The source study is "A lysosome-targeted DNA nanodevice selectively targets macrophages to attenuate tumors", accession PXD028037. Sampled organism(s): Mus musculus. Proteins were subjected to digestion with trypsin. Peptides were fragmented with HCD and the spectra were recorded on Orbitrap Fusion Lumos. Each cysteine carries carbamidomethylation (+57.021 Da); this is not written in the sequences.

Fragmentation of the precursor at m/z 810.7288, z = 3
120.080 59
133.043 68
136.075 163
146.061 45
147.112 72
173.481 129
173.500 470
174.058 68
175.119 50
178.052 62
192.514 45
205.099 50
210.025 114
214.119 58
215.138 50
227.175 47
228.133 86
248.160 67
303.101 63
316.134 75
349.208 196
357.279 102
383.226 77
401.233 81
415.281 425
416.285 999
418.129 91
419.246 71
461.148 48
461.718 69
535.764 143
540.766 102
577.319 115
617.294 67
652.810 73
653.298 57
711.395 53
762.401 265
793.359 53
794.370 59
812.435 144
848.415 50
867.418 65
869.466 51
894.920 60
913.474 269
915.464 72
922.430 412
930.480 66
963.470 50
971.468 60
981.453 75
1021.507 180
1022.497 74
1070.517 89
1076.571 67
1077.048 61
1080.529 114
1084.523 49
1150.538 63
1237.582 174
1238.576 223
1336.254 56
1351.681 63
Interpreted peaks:
* 147.11 = y1 +K
* 248.16 = y2 +T
* 349.21 = y3 +T
* 577.32 = y5 +DI
* 762.40 = y7 +GQ
* 922.43 = y8 +C
* 461.72 = y8^2
* 1021.51 = y9 +V
* 1150.54 = y10 +E
* 1237.58 = y11 +S
* 867.42 = b7
* 981.45 = b8 +N
* 1080.53 = b9 +V
* 316.13 = b3-H2O
* 205.10 = a2
* 461.15 = internal CGQD
* 120.08 = imm. F
* 133.04 = imm. C(cam)
* 1238.58 = y11 isotope
What it could be: {"MTTLFCINVLSEVCGQDITTK": "near certain, 99%"}
Mods: only the fixed ones
Molecular formula: C103H172N26O35S3
Error: +0.2 ppm
Explained intensity: 32%
Backbone bonds with an ion: 12 of 20
Precursor neutral mass: 2429.165 Da